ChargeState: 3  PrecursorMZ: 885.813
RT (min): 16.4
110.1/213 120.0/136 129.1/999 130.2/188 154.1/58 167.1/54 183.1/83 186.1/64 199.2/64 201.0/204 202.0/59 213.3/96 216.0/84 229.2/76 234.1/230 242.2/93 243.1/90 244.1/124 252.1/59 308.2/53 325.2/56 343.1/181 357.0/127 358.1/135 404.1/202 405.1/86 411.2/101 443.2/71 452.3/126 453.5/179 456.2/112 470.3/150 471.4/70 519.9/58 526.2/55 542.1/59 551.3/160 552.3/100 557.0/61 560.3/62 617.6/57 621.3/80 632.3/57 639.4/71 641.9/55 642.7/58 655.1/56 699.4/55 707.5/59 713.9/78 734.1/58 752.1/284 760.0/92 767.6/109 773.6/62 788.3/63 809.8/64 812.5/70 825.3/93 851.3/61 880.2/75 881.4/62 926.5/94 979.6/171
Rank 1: DLKLENVLLDSEGHIVLTDFGLSK
How sure: 99%
Molecular formula: C119H195N29O39
Cleavages seen: 10 of 23
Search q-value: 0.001
Identified fragments: Imm-H (110.1), Imm-F (120.0), y1-18 (129.1), a2 (201.0), b2 (229.2), y2 (234.1), b3 or b6^2 (357.0), y4 (404.1), b4-18 (452.3), b4 (470.3), b9^2 (519.9), y5 (551.3), b13^2 (713.9), y14^2 (752.1), b7 (812.5), y9 (979.6)

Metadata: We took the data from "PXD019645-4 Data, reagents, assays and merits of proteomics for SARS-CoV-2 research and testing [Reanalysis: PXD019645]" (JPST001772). Spectral libraries for DIA and PRM assays of viral proteins were also generated. Protease used: trypsin. Spectra from Orbitrap Fusion Lumos. MS2 resolution: low (0.5 m/z tolerance).